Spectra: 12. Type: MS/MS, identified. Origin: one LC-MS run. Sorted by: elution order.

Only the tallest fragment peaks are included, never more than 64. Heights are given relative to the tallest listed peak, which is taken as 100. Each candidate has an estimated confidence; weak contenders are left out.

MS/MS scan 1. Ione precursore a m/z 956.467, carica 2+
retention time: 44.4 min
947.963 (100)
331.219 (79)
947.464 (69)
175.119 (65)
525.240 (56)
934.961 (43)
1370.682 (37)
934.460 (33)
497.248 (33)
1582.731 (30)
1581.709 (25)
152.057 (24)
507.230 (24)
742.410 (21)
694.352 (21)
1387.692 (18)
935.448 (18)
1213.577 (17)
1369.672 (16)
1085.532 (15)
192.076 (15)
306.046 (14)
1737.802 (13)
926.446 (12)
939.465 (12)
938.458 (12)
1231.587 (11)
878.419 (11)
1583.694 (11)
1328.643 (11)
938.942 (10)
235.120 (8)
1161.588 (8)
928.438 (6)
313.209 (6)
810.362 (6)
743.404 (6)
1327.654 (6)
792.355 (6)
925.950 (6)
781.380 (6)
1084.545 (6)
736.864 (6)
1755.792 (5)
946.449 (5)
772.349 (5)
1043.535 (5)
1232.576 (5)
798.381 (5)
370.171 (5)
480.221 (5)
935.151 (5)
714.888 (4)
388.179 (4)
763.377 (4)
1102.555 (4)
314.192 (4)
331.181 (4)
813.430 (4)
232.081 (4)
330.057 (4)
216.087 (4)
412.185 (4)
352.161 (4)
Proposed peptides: {"TGSAAHPSTPPGEIYDRR": "90%"}
Chemical formula: C81H126N26O28
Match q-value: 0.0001
Taxon: Ruegeria pomeroyi
Fragment ions: y(1) = 175.119; y(2) = 331.219; y(9) = 1102.555; y(12) = 1387.692; y(12)²⁺ = 694.352; b(5) = 388.179; b(6) = 525.240; b(9) = 810.362; b(16) = 1581.709; b(17) = 1737.802; y(2)-H2O = 313.209; y(2)-NH3 = 314.192; y(9)-H2O = 1084.545; y(9)-NH3 = 1085.532; y(12)-H2O = 1369.672; y(12)-NH3 = 1370.682; b(5)-H2O = 370.171; b(6)-H2O = 507.230; b(9)-H2O = 792.355; a(6) = 497.248; p-H2O²⁺ = 947.464; p-NH3²⁺ = 947.963; HP internal = 235.120

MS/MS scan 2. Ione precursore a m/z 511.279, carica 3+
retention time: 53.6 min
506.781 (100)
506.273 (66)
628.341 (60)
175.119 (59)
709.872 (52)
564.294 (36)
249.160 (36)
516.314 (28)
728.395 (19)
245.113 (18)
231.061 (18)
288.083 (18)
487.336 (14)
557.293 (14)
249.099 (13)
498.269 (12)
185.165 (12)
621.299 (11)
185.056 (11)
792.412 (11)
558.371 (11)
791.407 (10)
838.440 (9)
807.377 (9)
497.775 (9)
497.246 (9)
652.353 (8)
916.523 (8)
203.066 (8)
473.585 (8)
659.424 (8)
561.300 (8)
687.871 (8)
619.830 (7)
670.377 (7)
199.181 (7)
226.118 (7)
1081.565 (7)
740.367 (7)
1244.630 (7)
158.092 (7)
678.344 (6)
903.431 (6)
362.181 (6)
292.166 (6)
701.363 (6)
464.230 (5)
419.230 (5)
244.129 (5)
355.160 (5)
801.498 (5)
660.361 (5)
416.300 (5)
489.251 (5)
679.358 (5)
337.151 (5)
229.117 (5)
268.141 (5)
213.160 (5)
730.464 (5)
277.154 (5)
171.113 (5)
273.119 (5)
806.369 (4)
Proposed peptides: {"IYKDQRPDLLDR": "99%"}
Chemical formula: C67H110N20O21
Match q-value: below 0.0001
Taxon: Ruegeria pomeroyi
Fragment ions: y(1) = 175.119; y(4) = 516.314; y(6) = 728.395; y(8)²⁺ = 506.781; y(9)²⁺ = 564.294; y(10)²⁺ = 628.341; y(10)³⁺ = 419.230; y(11)²⁺ = 709.872; y(11)³⁺ = 473.585; b(2) = 277.154; b(11)²⁺ = 679.358; y(1)-NH3 = 158.092; y(2)-NH3 = 273.119; y(8)-H2O²⁺ = 497.775; y(8)-NH3²⁺ = 498.269; y(10)-NH3²⁺ = 619.830; y(11)-NH3²⁺ = 701.363; a(2) = 249.160; DL internal = 229.117; KD internal = 244.129; YK internal = 292.166; DQRP internal = 497.246

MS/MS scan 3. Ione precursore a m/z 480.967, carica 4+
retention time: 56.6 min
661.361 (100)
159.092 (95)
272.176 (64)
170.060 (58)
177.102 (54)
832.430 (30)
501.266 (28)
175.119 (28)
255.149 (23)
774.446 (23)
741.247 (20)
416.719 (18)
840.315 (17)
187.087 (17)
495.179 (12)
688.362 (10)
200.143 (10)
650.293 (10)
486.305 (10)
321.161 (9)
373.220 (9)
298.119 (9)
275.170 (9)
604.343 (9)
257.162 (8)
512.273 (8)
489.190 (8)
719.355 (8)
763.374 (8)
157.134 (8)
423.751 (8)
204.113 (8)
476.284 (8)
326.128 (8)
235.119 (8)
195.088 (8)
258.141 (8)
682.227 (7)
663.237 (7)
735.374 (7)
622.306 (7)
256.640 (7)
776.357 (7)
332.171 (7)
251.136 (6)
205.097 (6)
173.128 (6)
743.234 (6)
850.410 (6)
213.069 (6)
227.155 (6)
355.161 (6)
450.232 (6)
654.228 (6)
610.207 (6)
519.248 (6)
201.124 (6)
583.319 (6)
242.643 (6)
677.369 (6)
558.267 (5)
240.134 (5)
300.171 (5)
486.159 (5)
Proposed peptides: {"GFWQC(+57.02)TDGHPPHPEQK": "90%"}
Chemical formula: C85H117N25O25S
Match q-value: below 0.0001
Taxon: Ruegeria pomeroyi
Fragment ions: y(2) = 275.170; y(4) = 501.266; y(4)²⁺ = 251.136; y(6) = 735.374; y(7) = 832.430; y(7)²⁺ = 416.719; b(2) = 205.097; y(2)-H2O = 257.162; y(2)-NH3 = 258.141; b(2)-H2O = 187.087; a(2) = 177.102; HPP internal = 332.171; PEQ internal = 355.161; PPHPE internal = 558.267; imm(W) = 159.092

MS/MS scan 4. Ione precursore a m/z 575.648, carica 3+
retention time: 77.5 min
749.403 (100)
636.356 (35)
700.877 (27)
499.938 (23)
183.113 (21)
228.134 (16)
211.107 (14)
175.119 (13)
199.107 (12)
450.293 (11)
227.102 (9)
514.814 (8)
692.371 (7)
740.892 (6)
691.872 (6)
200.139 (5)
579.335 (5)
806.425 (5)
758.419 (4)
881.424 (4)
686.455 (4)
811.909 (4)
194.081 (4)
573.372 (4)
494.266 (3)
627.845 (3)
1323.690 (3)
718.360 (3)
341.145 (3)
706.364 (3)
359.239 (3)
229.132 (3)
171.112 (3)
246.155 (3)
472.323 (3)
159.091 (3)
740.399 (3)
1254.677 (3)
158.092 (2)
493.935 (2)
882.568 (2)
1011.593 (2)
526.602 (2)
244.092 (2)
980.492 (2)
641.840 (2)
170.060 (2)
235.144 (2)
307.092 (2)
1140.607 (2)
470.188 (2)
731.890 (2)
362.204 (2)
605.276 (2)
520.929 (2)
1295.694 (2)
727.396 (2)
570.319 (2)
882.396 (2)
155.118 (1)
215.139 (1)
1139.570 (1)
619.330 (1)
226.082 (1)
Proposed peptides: {"LNPENEEGRLTLIAR": "99%"}
Chemical formula: C73H125N23O25
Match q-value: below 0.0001
Taxon: Ruegeria pomeroyi
Fragment ions: y(1) = 175.119; y(2) = 246.155; y(3) = 359.239; y(4) = 472.323; y(5) = 573.372; y(6) = 686.455; y(8)²⁺ = 450.293; y(9)²⁺ = 514.814; y(10)²⁺ = 579.335; y(11)²⁺ = 636.356; y(12)²⁺ = 700.877; y(13)²⁺ = 749.403; y(13)³⁺ = 499.938; y(14)²⁺ = 806.425; b(2) = 228.134; b(13)²⁺ = 740.399; y(1)-NH3 = 158.092; y(2)-NH3 = 229.132; y(9)-NH3 = 1011.593; y(11)-NH3 = 1254.677; y(11)-NH3²⁺ = 627.845; y(12)-H2O²⁺ = 691.872; y(12)-NH3²⁺ = 692.371; y(13)-NH3²⁺ = 740.892; b(2)-NH3 = 211.107; a(2) = 200.139; PE-CO internal = 199.107; LT internal = 215.139; EN-H2O internal = 226.082; PE internal = 227.102; EN internal = 244.092; NPE internal = 341.145; PENE internal = 470.188

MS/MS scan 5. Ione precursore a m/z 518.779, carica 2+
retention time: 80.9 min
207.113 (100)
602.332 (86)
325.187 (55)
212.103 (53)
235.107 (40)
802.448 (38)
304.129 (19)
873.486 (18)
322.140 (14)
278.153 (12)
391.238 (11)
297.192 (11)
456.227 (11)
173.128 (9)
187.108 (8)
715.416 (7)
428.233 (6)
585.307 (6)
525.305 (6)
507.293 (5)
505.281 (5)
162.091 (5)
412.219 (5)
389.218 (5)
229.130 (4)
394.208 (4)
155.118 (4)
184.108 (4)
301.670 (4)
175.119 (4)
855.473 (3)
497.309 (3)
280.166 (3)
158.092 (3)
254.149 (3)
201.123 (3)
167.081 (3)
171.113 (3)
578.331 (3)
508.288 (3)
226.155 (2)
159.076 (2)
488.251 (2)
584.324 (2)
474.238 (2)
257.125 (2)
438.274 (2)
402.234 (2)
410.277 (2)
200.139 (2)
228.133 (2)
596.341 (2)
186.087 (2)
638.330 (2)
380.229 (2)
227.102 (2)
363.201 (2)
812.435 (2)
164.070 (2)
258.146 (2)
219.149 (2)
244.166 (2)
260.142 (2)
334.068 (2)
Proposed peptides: {"YASLPNIMK": "99%"}
Chemical formula: C47H77N11O13S
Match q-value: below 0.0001
Fragment ions: y(2) = 278.153; y(3) = 391.238; y(4) = 505.281; y(5) = 602.332; y(5)²⁺ = 301.670; y(6) = 715.416; y(7) = 802.448; y(8) = 873.486; b(2) = 235.107; b(3) = 322.140; y(2)-H2O = 260.142; y(4)-NH3 = 488.251; y(5)-NH3 = 585.307; y(8)-H2O = 855.473; b(3)-H2O = 304.129; a(2) = 207.113; AS internal = 159.076; SL-CO internal = 173.128; PN-CO internal = 184.108; NI-CO internal = 200.139; SL internal = 201.123; PN internal = 212.103; NI internal = 228.133; LPN internal = 325.187; SLPN internal = 412.219; LPNI internal = 438.274; PNIM internal = 456.227

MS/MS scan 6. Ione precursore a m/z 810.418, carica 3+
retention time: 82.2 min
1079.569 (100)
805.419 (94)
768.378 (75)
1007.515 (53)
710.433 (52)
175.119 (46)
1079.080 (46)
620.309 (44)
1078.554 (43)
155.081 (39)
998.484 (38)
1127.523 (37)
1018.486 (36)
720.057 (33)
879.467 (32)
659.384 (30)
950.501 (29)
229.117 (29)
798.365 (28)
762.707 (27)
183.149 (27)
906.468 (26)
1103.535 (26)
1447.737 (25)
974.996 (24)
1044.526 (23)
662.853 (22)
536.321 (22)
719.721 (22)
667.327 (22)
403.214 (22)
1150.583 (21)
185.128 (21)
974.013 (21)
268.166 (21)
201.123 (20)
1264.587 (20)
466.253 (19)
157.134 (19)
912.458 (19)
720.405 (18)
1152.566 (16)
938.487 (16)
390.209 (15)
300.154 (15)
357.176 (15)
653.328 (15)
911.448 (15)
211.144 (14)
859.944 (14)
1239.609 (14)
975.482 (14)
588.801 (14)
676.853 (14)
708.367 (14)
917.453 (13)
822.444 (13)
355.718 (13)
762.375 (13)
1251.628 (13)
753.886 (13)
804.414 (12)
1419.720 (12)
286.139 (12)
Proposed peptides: {"LDIGADGLKTGHTAEAGYGLVGSAR": "90%"}
Chemical formula: C104H169N31O36
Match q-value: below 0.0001
Taxon: Ruegeria pomeroyi
Fragment ions: y(1) = 175.119; y(4) = 390.209; y(7) = 659.384; y(8) = 822.444; y(9) = 879.467; y(10) = 950.501; y(12) = 1150.583; y(13) = 1251.628; y(22)²⁺ = 1044.526; b(2) = 229.117; b(17)²⁺ = 804.414; y(8)-NH3 = 805.419; y(8)-NH3²⁺ = 403.214; y(21)-NH3²⁺ = 1007.515; a(2) = 201.123; DIG internal = 286.139; DIGA internal = 357.176

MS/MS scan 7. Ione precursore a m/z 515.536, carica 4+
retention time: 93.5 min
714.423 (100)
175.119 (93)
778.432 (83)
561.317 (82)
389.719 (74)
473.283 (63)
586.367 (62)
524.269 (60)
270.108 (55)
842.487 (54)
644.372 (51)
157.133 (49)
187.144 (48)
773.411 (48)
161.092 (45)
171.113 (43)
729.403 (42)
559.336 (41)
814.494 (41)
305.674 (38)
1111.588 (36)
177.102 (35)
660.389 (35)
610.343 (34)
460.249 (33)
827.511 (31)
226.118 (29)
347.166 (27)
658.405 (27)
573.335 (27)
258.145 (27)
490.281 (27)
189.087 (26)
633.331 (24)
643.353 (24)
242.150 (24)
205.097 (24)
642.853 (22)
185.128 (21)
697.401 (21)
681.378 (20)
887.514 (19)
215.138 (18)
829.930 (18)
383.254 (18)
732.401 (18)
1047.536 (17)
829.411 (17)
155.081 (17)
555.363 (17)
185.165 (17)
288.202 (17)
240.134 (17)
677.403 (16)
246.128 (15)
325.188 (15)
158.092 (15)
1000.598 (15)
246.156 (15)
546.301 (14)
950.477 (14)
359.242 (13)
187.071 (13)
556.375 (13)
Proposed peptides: {"AVSALRFPGLPGDPAHNLAR": "99%"}
Chemical formula: C92H147N29O25
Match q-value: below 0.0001
Taxon: Ruegeria pomeroyi
Fragment ions: y(1) = 175.119; y(2) = 246.156; y(3) = 359.242; y(4) = 473.283; y(5) = 610.343; y(5)²⁺ = 305.674; y(6) = 681.378; y(7) = 778.432; y(7)²⁺ = 389.719; y(9) = 950.477; y(10) = 1047.536; y(10)²⁺ = 524.269; b(2) = 171.113; b(3) = 258.145; b(8) = 842.487; y(1)-NH3 = 158.092; b(3)-H2O = 240.134; a(8) = 814.494; PGD internal = 270.108; GLPG internal = 325.188
Likely interfering peptide: TSPQKLNLVAAMIR (3+), giving b(2) = 189.087; y(2) = 288.202; y(4) = 490.281; y(5) = 561.317; y(6) = 660.389; y(8) = 887.514; y(9) = 1000.598

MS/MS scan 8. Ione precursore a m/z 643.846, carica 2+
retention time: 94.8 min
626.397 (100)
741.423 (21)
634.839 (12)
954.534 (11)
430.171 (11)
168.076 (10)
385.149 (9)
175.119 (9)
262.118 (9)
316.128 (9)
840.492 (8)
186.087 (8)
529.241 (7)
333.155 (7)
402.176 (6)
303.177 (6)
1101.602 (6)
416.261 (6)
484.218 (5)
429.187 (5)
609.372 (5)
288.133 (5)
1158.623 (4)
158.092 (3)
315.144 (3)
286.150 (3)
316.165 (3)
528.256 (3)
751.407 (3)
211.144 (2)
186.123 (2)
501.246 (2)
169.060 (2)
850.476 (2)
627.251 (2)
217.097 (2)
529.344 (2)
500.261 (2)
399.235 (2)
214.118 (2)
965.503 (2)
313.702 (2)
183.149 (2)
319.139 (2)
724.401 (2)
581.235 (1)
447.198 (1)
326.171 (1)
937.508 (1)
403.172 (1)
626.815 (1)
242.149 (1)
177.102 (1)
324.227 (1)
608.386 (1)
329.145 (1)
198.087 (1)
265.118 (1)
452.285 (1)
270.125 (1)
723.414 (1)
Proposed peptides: {"QGFNVDPLLQR": "99%"}
Chemical formula: C57H91N17O17
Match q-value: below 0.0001
Taxon: Ruegeria pomeroyi
Fragment ions: y(1) = 175.119; y(2) = 303.177; y(3) = 416.261; y(4) = 529.344; y(5) = 626.397; y(5)²⁺ = 313.702; y(6) = 741.423; y(7) = 840.492; y(8) = 954.534; y(9) = 1101.602; y(10) = 1158.623; b(2) = 186.087; b(3) = 333.155; b(4) = 447.198; y(2)-NH3 = 286.150; y(3)-NH3 = 399.235; y(5)-NH3 = 609.372; y(6)-H2O = 723.414; y(6)-NH3 = 724.401; y(8)-NH3 = 937.508; b(2)-H2O = 168.076; b(2)-NH3 = 169.060; b(3)-H2O = 315.144; b(3)-NH3 = 316.128; b(4)-H2O = 429.187; b(4)-NH3 = 430.171; b(5)-H2O = 528.256; b(5)-NH3 = 529.241; a(2) = 158.092; p-H2O²⁺ = 634.839; PL-CO internal = 183.149; NV-CO internal = 186.123; PL internal = 211.144; NV internal = 214.118; LQ internal = 242.149; FN internal = 262.118; GFN internal = 319.139; PLL internal = 324.227; DPL internal = 326.171; NVD internal = 329.145; PLLQ internal = 452.285

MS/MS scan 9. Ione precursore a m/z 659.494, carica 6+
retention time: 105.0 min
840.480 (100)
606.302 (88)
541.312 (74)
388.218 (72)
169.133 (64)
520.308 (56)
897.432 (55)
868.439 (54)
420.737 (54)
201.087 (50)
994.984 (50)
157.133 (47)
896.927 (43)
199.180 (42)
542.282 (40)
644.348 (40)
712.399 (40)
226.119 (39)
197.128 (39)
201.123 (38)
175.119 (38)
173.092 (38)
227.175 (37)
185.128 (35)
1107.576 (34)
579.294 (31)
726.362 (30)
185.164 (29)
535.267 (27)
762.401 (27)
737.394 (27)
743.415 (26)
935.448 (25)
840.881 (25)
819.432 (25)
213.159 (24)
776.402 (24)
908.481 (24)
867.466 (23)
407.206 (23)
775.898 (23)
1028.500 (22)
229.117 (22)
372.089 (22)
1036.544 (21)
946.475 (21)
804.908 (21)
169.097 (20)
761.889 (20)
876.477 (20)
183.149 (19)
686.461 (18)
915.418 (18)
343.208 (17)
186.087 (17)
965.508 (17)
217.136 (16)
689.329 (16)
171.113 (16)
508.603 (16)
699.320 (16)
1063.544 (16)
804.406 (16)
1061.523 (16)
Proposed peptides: {"RPNEAMHVKPYGAVGQVEPVLC(+57.02)NLRDDNSVAQTMR": "90%"}
Chemical formula: C166H271N53O53S3
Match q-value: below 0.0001
Taxon: Ruegeria pomeroyi
Fragment ions: y(1) = 175.119; y(3) = 407.206; y(4) = 535.267; y(5) = 606.302; y(15)²⁺ = 896.927; y(17)²⁺ = 994.984; b(6) = 699.320; b(8) = 935.448; b(9) = 1063.544; b(13)²⁺ = 726.362; b(14)²⁺ = 775.898; b(15)²⁺ = 804.406; b(16)²⁺ = 868.439; b(16)³⁺ = 579.294; b(14)²⁺ isotope = 776.402; b(15)²⁺ isotope = 804.908; y(15)²⁺ isotope = 897.432

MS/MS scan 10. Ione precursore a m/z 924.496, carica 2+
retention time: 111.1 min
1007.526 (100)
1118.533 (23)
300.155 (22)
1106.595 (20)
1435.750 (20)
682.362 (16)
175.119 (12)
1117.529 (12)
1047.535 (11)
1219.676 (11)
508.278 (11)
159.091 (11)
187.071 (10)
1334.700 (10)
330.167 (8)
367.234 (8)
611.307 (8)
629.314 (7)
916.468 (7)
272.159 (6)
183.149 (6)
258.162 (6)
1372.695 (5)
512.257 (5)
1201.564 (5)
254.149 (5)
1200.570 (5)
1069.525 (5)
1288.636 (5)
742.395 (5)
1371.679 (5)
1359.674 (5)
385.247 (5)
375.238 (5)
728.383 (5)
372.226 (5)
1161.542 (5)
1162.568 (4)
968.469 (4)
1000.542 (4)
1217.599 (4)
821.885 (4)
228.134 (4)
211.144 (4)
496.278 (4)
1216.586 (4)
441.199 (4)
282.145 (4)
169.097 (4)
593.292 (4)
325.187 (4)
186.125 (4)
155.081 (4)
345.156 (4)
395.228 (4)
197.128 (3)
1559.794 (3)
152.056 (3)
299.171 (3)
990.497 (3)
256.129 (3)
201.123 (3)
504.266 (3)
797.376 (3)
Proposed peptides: {"EGLITDLVPLDAVHAER": "99%"}
Chemical formula: C81H134N22O27
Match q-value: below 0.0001
Taxon: Ruegeria pomeroyi
Fragment ions: y(1) = 175.119; y(4) = 512.257; y(6) = 682.362; y(9) = 1007.526; y(9)²⁺ = 504.266; y(10) = 1106.595; y(11) = 1219.676; y(12) = 1334.700; y(13) = 1435.750; b(2) = 187.071; b(3) = 300.155; b(6) = 629.314; b(7) = 742.395; y(9)-NH3 = 990.497; b(3)-H2O = 282.145; b(4)-H2O = 395.228; b(5)-H2O = 496.278; b(6)-H2O = 611.307; a(3) = 272.159; PL-CO internal = 183.149; VP internal = 197.128; PL internal = 211.144; ITD internal = 330.167; GLIT internal = 385.247

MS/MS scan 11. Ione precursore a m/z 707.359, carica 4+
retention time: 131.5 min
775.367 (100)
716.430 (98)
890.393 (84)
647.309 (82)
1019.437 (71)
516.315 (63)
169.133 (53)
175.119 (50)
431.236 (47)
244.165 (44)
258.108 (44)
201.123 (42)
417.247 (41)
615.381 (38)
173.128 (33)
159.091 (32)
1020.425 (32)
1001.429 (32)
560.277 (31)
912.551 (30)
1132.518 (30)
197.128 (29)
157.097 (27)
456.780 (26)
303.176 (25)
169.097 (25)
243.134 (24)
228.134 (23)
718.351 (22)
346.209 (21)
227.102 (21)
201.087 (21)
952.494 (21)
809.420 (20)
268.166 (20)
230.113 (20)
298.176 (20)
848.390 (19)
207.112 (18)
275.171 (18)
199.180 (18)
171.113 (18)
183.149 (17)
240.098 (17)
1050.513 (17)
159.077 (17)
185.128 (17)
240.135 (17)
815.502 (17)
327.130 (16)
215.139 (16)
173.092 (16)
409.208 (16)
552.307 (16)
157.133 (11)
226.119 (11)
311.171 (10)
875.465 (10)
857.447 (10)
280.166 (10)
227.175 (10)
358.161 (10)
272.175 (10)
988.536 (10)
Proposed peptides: {"GAEQSFDISADLHELAETPVTVVAAGAK": "90%"}
Chemical formula: C123H196N32O44
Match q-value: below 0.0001
Taxon: Ruegeria pomeroyi
Fragment ions: y(3) = 275.171; y(4) = 346.209; y(5) = 417.247; y(6) = 516.315; y(7) = 615.381; y(8) = 716.430; y(9) = 815.502; y(10) = 912.551; y(10)²⁺ = 456.780; b(3) = 258.108; b(8) = 848.390; y(2)-NH3 = 201.123; b(3)-H2O = 240.098; a(3) = 230.113; TPV-H2O internal = 280.166; TPV internal = 298.176

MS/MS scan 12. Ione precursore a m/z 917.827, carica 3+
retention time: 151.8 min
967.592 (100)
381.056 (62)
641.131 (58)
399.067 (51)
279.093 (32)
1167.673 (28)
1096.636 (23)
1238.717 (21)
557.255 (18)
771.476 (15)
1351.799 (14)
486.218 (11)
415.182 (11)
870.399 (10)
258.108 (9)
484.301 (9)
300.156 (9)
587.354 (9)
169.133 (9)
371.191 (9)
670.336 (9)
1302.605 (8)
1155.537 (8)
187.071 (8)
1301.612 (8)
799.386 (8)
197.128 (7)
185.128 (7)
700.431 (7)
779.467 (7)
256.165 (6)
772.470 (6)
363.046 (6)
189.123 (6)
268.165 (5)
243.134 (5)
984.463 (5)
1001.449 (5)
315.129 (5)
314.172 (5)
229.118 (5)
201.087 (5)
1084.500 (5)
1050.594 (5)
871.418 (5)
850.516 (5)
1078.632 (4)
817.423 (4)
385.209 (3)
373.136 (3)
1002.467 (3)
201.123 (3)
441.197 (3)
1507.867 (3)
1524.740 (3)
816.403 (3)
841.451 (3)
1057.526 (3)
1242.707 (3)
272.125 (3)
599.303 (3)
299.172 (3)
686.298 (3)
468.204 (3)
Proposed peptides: {"ADLDAALEAMTAAGVLAAEPVALRIEAV": "99%"}
Chemical formula: C120H203N31O40S
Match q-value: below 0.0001
Taxon: Ruegeria pomeroyi
Fragment ions: y(2) = 189.123; y(5) = 587.354; y(6) = 700.431; y(7) = 771.476; y(9) = 967.592; y(9)²⁺ = 484.301; y(10) = 1096.636; y(11) = 1167.673; y(12) = 1238.717; y(13) = 1351.799; y(15) = 1507.867; b(2) = 187.071; b(3) = 300.156; b(4) = 415.182; b(5) = 486.218; b(6) = 557.255; b(7) = 670.336; b(8) = 799.386; b(10) = 1001.449; b(14) = 1301.612; y(10)-H2O = 1078.632; b(5)-H2O = 468.204; b(11)-H2O = 1084.500; b(12)-H2O = 1155.537; PV-CO internal = 169.133; AL internal = 185.128; PV internal = 197.128; EA internal = 201.087; DL-CO internal = 201.123; DL internal = 229.118; LE internal = 243.134; AAL internal = 256.165; DAA internal = 258.108; PVA internal = 268.165; AAE internal = 272.125; AAGV internal = 299.172; ALE internal = 314.172; LDAA internal = 371.191; AALE internal = 385.209; b(14) isotope = 1302.605

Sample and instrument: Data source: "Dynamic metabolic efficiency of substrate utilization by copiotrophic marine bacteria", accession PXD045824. Organisms in this study: Alteromonas macleodii and Ruegeria pomeroyi DSS-3. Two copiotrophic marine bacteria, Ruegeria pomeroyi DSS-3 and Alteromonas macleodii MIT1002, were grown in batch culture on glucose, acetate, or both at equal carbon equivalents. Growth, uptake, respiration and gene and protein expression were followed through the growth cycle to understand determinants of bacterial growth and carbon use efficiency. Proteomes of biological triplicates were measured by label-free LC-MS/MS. The sample: strain: DSS-3; material: cells; medium: glucose + acetate. The proteins underwent trypsin digestion. For these measurements the instrument was Orbitrap Fusion.